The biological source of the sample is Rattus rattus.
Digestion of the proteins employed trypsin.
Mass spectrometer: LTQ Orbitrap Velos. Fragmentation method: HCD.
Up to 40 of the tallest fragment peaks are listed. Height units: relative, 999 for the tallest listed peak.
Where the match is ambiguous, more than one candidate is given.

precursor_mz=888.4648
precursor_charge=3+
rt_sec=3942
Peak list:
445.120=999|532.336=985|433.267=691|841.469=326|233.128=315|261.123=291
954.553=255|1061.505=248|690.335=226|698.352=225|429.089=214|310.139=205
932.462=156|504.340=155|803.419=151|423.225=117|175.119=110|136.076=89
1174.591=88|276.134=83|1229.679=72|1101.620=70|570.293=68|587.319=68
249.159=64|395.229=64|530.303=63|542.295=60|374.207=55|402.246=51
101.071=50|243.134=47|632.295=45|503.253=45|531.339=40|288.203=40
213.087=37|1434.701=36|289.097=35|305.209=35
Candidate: (itraq8)-QVPPDLFQPYIEEIC(cam)QNLR
P(correct): 99%
Modified residues: an iTRAQ 8-plex tag on the N-terminus and carbamidomethylation on C15 | Matched intensity: 78% | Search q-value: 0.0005 | Measured neutral mass: 2662.373 Da | Stretches of unproven order: P3-D5, P9-Y10
Fragment assignments: 175.12 y1 | 288.20 y2 | 402.25 y3 | 530.30 y4 | 690.34 y5 | 803.42 y6 | 932.46 y7 | 1061.51 y8 | 1174.59 y9 | 1434.70 y11 | 433.27 b1 | 532.34 b2 | 841.47 b5 | 954.55 b6 | 1101.62 b7 | 1229.68 b8 | 504.34 a2 | 213.09 internal-PD | 233.13 internal-PY-CO | 243.13 internal-IE | 261.12 internal-PY | 276.13 internal-FQ | 289.10 internal-C(cam)Q | 310.14 internal-PPD | 374.21 internal-PYI | 423.23 internal-PPDL | 503.25 internal-PYIE | 570.29 internal-PPDLF | 632.30 internal-PYIEE | 698.35 internal-PPDLFQ | 101.07 imm Q | 136.08 imm Y | 305.21 intact tag